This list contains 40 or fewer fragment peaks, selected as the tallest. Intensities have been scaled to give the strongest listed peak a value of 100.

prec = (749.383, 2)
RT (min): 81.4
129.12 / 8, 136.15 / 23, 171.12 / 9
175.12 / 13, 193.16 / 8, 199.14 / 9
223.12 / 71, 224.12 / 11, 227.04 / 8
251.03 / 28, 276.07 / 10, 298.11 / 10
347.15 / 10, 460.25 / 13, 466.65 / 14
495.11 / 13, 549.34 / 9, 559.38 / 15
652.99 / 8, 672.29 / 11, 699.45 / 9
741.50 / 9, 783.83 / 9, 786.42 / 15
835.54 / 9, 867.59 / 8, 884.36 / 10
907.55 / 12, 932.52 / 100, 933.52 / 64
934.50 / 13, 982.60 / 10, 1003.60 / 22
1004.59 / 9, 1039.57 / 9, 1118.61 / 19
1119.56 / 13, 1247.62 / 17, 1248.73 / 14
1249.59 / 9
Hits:
1. SYEDAPYLVLATR, probability 99%
PTMs: none | Share of listed intensity explained: 72% | Cleavages seen: 11 of 12 | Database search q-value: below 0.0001 | Source protein: DNA gyrase subunit A (gyrA, P48354) | Protein positions: 617-629 | Protein's organism: Mycolicibacterium smegmatis | Neutral mass: 1496.751 Da
Identified fragments: 932.52: y8, 223.12: a2, 933.52: y8 13C, 251.03: b2, 136.15: Imm-Y, 1003.60: y9, 1118.61: y10, 1247.62: y11, 559.38: y5, 466.65: y8 2+, 1248.73: y11 13C, 1119.56: y10 13C, 460.25: y4, 175.12: y1, 495.11: b4, 672.29: y6, 347.15: y3, 276.07: y2, 1004.59: y9 13C, 835.54: y7

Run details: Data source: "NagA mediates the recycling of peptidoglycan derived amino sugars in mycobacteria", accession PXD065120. Organism: Mycolicibacterium smegmatis. Conditions of this sample: material: whole cells; medium: Middlebrook 7H9; time: mid-exponential phase (OD600 0.8); genotype: nagA deletion mutant. Peptides were generated by digestion with trypsin. What were the spectra measured on? Orbitrap Fusion. MS2 resolution: low (0.5 m/z tolerance).